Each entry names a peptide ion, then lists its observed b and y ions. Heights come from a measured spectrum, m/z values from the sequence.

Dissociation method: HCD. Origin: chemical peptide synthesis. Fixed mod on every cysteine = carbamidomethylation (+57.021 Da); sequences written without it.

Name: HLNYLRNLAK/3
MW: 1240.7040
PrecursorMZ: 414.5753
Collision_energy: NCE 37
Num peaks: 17
147.11 100 y1
218.15 14 y2
251.15 60 b2
331.23 3 y3
365.19 10 b3
399.22 36 b6++
456.25 57 b7++
496.29 3 y8++
512.79 11 b8++
528.26 8 b4
548.31 6 b9++
641.34 3 b5
714.46 7 y6
797.44 3 b6
877.53 6 y7
911.48 8 b7
991.57 5 y8

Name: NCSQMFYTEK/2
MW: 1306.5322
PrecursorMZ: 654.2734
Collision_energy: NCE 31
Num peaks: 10
147.11 25 y1
275.08 65 b2
276.16 16 y2
362.11 4 b3
377.20 61 y3
540.27 58 y4
687.33 66 y5
818.38 50 y6
946.43 28 y7
1033.47 100 y8

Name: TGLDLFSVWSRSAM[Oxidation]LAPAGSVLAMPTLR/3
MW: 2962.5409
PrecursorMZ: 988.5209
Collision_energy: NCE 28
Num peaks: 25
175.12 11 y1
272.16 4 b3
387.19 12 b4
486.30 14 y4
500.27 9 b5
606.84 17 y12++
617.34 14 y5
647.34 7 b6
688.38 16 y6
734.37 4 b7
784.38 17 b14++
801.47 20 y7
840.92 5 b15++
900.53 7 y8
987.57 5 y9
1019.52 4 b9
1044.59 12 y10
1066.06 6 y20++
1115.60 12 y21++
1115.62 12 y11
1212.68 100 y12
1232.65 12 y23++
1420.72 5 b13
1431.75 4 y27++
1751.88 8 b16

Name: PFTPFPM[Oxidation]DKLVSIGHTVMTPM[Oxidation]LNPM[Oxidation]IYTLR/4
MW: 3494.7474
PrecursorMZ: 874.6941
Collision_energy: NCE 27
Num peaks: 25
175.12 13 y1
245.13 26 b2
288.20 5 y2
346.18 33 b3
389.25 7 y3
455.25 88 y7++
512.27 5 y8++
552.31 17 y4
590.30 8 b5
665.40 10 y5
690.85 14 y11++
787.39 19 b21+++
812.43 6 y6
842.43 8 b15++
909.49 100 y7
1008.01 16 b18++
1023.53 22 y8
1036.51 15 b27+++
1058.53 33 b19++
1060.54 5 y18++
1133.57 4 y29+++
1136.61 9 y9
1180.58 20 b21++
1237.12 4 b22++
1294.14 19 b23++

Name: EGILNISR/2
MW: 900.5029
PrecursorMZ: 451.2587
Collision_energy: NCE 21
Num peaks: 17
175.12 6 y1
187.07 13 b2
245.14 1 y4++
262.15 43 y2
300.16 18 b3
301.68 16 y5++
358.23 8 y6++
375.24 50 y3
386.74 1 y7++
413.24 3 b4
489.28 100 y4
527.28 1 b5
602.36 68 y5
640.37 1 b6
715.45 6 y6
727.40 1 b7
772.47 4 y7